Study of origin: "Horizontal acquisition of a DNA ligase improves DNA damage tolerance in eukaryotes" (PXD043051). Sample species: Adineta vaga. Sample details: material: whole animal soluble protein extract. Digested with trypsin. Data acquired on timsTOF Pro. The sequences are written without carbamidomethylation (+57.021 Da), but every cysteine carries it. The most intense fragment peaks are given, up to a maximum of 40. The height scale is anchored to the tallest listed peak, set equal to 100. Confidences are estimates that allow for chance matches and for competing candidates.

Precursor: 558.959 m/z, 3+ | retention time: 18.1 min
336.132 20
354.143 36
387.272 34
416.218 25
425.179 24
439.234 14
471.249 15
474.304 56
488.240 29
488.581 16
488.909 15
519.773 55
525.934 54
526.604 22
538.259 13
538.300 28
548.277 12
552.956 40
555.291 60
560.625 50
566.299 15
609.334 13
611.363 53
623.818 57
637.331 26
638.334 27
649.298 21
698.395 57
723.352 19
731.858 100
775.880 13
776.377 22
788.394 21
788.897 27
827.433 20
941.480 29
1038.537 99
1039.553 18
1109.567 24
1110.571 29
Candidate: VLSEHPANESHSVIR
Probability correct: 0.80
Competing matches: VLSEHAPNESHSVIR 0.15
Observed mass: 1673.855 Da
Peaks accounted for (best match): 731.858 y13++, 555.291 y10++, 698.395 y6, 623.818 y11++, 474.304 y4, 525.934 y14+++, 611.363 y5, 552.956 precursor-H2O+++, 354.143 internal-SEH, 387.272 y3, 941.480 y8, 1110.571 y10 isotope, 488.240 y13+++, 538.300 a5, 788.897 y14++ isotope, 1109.567 y10, 788.394 y14++, 336.132 internal-SEH-H2O, 827.433 y7, 723.352 y13-NH3++, 566.299 b5, 471.249 y8++, 548.277 b5-H2O